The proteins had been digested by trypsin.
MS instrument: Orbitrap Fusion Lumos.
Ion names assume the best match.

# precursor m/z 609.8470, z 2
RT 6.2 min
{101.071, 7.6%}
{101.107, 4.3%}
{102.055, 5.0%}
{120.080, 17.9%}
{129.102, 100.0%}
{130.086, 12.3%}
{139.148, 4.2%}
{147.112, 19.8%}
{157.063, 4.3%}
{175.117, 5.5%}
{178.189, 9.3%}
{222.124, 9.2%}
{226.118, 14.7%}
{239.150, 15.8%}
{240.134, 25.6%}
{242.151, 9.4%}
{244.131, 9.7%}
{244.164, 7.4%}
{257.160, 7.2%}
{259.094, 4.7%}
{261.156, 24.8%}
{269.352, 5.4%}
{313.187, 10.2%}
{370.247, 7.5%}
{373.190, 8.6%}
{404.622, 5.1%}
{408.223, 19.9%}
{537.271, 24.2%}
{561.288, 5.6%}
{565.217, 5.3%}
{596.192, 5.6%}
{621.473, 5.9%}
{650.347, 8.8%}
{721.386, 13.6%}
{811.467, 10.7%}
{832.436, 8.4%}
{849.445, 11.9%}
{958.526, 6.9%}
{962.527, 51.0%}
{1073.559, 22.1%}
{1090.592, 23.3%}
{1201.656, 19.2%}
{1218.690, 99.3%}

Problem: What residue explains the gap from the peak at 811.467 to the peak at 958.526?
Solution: A gap of 147.059 fits phenylalanine (F), residue mass 147.068.

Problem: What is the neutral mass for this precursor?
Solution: 1217.679 Da; that is (m/z − 1.00728) times 2.

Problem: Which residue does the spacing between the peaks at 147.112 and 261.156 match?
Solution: The spacing comes out at 114.044. That corresponds to asparagine (N), residue mass 114.043.

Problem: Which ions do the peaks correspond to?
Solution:
- y1 +K, 147.112
- y2 +N, 261.156
- y3 +F, 408.223
- y4 +E, 537.271
- y5 +I, 650.347
- y6 +A, 721.386
- y7 +Q, 849.445
- y8 +L, 962.527
- y9 +Q, 1090.592
- b2 +KQ, 257.160
- b3 +L, 370.247
- b7, 811.467
- b8 +F, 958.526
- y1-H2O, 129.102
- y1-NH3, 130.086
- y2-NH3, 244.131
- y9-NH3, 1073.559
- b2-H2O, 239.150
- b2-NH3, 240.134
- a1, 101.107
- precursor, 1218.690
- QL internal, 242.151
- LQA internal, 313.187
- Imm-Q, 101.071
- Imm-E, 102.055
- Imm-F, 120.080

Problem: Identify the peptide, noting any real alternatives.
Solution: KQLQAIEFNK [0.99]

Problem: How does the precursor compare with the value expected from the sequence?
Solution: That is an error of +2.2 ppm, since the calculated m/z is 609.8457.

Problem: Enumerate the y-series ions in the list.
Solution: y1, y2, y3, y4, y5, y6, y7, y8 and y9.

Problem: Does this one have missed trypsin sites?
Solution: The number of missed sites is 1: after K1.